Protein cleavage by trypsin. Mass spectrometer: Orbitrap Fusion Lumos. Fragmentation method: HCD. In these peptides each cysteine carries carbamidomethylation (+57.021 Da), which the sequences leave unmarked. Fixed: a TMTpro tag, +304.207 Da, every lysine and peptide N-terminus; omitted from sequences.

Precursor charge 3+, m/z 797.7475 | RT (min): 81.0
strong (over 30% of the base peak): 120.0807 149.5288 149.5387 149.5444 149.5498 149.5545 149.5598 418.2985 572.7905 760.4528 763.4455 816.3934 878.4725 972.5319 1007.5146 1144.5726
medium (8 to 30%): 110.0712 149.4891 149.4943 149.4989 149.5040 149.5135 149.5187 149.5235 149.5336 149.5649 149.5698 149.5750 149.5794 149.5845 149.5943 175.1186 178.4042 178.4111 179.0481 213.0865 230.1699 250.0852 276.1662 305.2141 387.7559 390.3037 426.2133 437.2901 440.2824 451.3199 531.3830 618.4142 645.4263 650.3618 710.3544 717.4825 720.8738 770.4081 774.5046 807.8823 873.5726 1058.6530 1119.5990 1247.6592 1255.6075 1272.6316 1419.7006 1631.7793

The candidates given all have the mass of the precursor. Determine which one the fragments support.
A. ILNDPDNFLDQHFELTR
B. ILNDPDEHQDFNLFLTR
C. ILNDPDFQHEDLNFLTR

C, namely ILNDPDFQHEDLNFLTR. For the b and y ions, the match counts are 11 for A, 12 for B and 20 for C.

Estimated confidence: 99%
Matched peaks: 760.4528: b4; 1007.5146: y8; 1144.5726: y9; 972.5319: b6; 816.3934: y13 2+; 878.4725: y7; 763.4455: y6; 418.2985: b1; 120.0807: immonium F; 572.7905: y9 2+; 110.0712: immonium H; 1631.7793: y13; 213.0865: internal DP; 531.3830: b2; 175.1186: y1; 1272.6316: y10; 1247.6592: b8; 645.4263: b3; 1419.7006: y11; 305.2141: intact tag; 1119.5990: b7; 710.3544: y11 2+; 1255.6075: y10-NH3; 807.8823: y13-NH3 2+; 650.3618: y5; 276.1662: y2; 390.3037: a1